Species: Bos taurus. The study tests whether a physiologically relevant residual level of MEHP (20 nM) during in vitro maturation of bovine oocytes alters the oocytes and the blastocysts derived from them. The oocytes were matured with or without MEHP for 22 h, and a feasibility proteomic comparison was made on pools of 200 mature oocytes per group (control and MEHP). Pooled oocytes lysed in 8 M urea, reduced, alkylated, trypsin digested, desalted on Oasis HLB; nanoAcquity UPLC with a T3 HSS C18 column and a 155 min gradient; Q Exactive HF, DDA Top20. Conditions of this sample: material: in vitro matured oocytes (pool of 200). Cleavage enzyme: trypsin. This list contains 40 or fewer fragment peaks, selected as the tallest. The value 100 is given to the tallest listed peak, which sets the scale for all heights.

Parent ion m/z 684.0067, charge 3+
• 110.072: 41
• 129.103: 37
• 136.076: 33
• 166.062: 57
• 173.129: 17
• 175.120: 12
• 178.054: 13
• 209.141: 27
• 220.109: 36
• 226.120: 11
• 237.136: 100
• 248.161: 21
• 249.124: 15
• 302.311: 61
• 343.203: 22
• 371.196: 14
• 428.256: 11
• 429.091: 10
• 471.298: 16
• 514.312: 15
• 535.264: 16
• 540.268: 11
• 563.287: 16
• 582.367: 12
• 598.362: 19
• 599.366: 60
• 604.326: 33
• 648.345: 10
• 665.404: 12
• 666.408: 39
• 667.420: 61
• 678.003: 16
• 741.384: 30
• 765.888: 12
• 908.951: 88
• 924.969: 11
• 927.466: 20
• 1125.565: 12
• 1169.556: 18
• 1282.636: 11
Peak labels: [(175.120, "y1 +R"), (604.326, "y5"), (741.384, "y6 +H"), (371.196, "y6(2+)"), (927.466, "y7 +W"), (1125.565, "y9 +PT"), (563.287, "y9(2+)"), (765.888, "y12(2+) +KYN"), (249.124, "a2"), (678.003, "p-18(3+)"), (110.072, "imm H"), (136.076, "imm Y")]
Peptide call: EFDKKYNPTWHC(cam)IVGR (probable)
Precursor mass error: +4.5 ppm
Matched intensity: 24%
Backbone bonds with an ion: 6 of 15
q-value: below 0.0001
Measured neutral mass: 2048.998 Da